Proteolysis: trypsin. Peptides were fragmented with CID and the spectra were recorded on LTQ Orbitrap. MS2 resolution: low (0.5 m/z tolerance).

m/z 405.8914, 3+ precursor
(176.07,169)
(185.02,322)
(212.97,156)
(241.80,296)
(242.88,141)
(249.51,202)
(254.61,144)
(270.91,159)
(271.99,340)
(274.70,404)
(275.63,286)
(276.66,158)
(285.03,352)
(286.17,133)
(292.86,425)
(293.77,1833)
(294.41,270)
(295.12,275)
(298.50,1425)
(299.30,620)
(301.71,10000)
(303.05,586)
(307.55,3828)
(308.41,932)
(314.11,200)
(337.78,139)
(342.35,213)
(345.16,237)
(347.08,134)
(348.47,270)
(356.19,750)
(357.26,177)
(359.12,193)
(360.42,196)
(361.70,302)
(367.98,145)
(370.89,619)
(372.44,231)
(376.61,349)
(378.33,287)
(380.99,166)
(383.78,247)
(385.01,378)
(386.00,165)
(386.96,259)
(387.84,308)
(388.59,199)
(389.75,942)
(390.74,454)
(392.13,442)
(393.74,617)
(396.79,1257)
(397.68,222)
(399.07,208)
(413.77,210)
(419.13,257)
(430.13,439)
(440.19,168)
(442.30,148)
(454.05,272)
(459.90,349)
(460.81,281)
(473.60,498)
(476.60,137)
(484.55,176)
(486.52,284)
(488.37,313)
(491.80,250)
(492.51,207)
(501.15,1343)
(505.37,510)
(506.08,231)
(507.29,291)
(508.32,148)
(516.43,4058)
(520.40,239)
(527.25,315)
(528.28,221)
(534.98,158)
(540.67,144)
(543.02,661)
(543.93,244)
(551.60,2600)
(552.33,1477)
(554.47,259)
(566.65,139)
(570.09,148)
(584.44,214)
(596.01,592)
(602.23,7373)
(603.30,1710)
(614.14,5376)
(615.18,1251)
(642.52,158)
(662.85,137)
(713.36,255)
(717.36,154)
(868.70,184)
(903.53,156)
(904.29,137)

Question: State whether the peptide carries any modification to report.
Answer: No, none to report.

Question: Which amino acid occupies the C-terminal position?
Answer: Lysine, symbol K.

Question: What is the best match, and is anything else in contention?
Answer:
  IAKETAPDGSVK (0.99)

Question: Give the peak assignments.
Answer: 185.02 (b2), 285.03 (a3), 298.50 (b6-H2O++), 301.71 (y6++), 307.55 (b6++), 516.43 (y10++), 551.60 (y11++), 602.23 (y6), 603.30 (y6 isotope), 614.14 (b6), 615.18 (b6 isotope)

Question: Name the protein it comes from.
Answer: YD repeat protein (Amuc_0036, B2UL94), residues 573 to 584.

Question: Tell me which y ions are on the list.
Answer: y6, y10 and y11.

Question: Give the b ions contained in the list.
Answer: b2 and b6.

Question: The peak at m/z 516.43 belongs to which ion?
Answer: The peak at m/z 516.43 belongs to y10++, i.e. the last 10 residues (KETAPDGSVK), charge 2+.